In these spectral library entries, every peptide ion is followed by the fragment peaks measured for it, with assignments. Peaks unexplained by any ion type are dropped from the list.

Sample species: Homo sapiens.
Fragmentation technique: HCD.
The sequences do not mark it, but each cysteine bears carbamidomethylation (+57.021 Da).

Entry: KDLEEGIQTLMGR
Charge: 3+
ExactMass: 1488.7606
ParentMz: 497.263
m_z: [158.093, 175.120, 187.145, 201.125, 215.115, 215.141, 229.120, 232.142, 238.638, 244.130, 339.204, 344.185, 346.156, 357.216, 363.182, 468.248, 476.267, 486.257, 507.764, 577.315, 597.291, 615.306, 644.329, 654.311, 655.301, 672.323, 687.364, 688.350, 705.373, 757.412, 767.398, 785.407, 913.471, 996.507, 1014.510]
RelativeIntensity: [6, 16, 8, 7, 8, 7, 3, 31, 5, 10, 3, 30, 12, 7, 82, 5, 46, 12, 3, 100, 8, 8, 3, 24, 9, 88, 32, 38, 51, 11, 7, 43, 8, 7, 6]
annotation: ["y1-NH3", "y1", "internal TL-CO", "internal DL-CO", "y2-NH3", "internal TL", "internal DL", "y2", "y4²⁺", "b2", "b3-H2O", "y6-H2O²⁺", "y3-NH3", "b3", "y3", "b4-H2O", "y4", "b4", "b9²⁺", "y5", "b5-H2O", "b5", "a6", "b6-H2O", "b6-NH3", "b6", "y6-H2O", "y6-NH3", "y6", "a7", "b7-H2O", "b7", "b8", "b9-H2O", "b9"]
Reliability: confident, 99%

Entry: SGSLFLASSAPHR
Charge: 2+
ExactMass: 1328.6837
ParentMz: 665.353
m_z: [120.082, 145.062, 173.130, 175.121, 201.125, 204.100, 214.085, 232.095, 233.167, 235.122, 240.136, 258.148, 261.163, 295.153, 312.179, 317.185, 327.170, 330.185, 345.180, 348.195, 392.208, 405.219, 409.235, 419.232, 464.255, 474.239, 480.274, 492.251, 567.306, 577.339, 587.325, 605.333, 636.333, 654.338, 658.362, 676.374, 707.359, 725.376, 820.445, 838.461, 967.513, 985.532, 1098.616]
RelativeIntensity: [6, 4, 2, 11, 3, 1, 11, 21, 6, 2, 3, 1, 8, 2, 1, 9, 19, 5, 9, 4, 6, 2, 25, 3, 8, 13, 13, 11, 19, 4, 6, 3, 1, 60, 3, 3, 4, 100, 3, 77, 2, 53, 3]
annotation: ["imm. F", "b2", "internal SL-CO", "y1", "internal SL", "a3", "b3-H2O", "b3", "internal LF-CO", "internal PH", "internal GSL-H2O", "internal GSL", "internal LF", "y2-NH3", "y2", "a4", "b4-H2O", "internal SLF-H2O", "b4", "internal SLF", "y3-NH3", "internal GSLF", "y3", "internal FLAS", "a5", "b5-H2O", "y4", "b5", "y5", "a6", "b6-H2O", "b6", "y6-H2O", "y6", "b7-H2O", "b7", "y7-H2O", "y7", "y8-H2O", "y8", "y9-H2O", "y9", "y10"]
Reliability: confident, 99%